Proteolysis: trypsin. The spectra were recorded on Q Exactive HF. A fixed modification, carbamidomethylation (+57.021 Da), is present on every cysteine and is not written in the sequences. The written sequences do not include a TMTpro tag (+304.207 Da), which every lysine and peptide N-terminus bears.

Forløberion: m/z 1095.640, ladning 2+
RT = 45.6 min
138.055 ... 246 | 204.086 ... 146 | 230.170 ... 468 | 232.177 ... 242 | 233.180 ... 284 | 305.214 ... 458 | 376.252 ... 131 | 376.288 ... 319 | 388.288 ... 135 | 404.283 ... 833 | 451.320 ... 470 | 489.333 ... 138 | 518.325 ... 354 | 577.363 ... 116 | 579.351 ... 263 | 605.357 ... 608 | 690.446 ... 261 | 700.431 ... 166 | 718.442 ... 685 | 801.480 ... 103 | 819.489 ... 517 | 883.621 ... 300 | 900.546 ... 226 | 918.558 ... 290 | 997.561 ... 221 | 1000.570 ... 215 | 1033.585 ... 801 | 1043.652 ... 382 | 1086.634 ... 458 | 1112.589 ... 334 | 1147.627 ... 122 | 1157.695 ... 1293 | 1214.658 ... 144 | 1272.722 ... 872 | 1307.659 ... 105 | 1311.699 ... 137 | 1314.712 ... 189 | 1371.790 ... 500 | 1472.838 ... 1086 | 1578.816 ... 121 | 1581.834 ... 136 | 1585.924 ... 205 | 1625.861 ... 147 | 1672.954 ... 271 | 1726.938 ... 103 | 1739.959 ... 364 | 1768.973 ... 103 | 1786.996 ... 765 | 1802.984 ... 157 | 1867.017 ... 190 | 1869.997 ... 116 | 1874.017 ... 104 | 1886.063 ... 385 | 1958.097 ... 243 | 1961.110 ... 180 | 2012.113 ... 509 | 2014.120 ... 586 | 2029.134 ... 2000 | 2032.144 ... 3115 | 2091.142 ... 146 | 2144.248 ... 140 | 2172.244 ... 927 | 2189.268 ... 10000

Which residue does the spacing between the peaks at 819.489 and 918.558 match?
Observed difference: 99.069. Matching residue: valine (V). Residue mass: 99.068.

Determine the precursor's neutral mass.
M = (m/z − 1.00728) × 2 = 2189.265 Da.

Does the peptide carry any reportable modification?
No, none to report.

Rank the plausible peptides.
VNSITVDNCKK
Probability: 0.99

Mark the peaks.
| m/z | ion |
|---|---|
| 451.320 | y1+ |
| 883.621 | y2+ |
| 1043.652 | y3+ |
| 1157.695 | y4+ |
| 1272.722 | y5+ |
| 1371.790 | y6+ |
| 1472.838 | y7+ |
| 1585.924 | y8+ |
| 1672.954 | y9+ |
| 1786.996 | y10+ |
| 404.283 | b1+ |
| 518.325 | b2+ |
| 605.357 | b3+ |
| 718.442 | b4+ |
| 819.489 | b5+ |
| 918.558 | b6+ |
| 1033.585 | b7+ |
| 1147.627 | b8+ |
| 1307.659 | b9+ |
| 1739.959 | b10+ |
| 1768.973 | y10-H2O+ |
| 700.431 | b4-H2O+ |
| 801.480 | b5-H2O+ |
| 900.546 | b6-H2O+ |
| 376.288 | a1+ |
| 577.363 | a3+ |
| 690.446 | a4+ |
| 1086.634 | precursor-H2O++ |
| 305.214 | cleaved tag |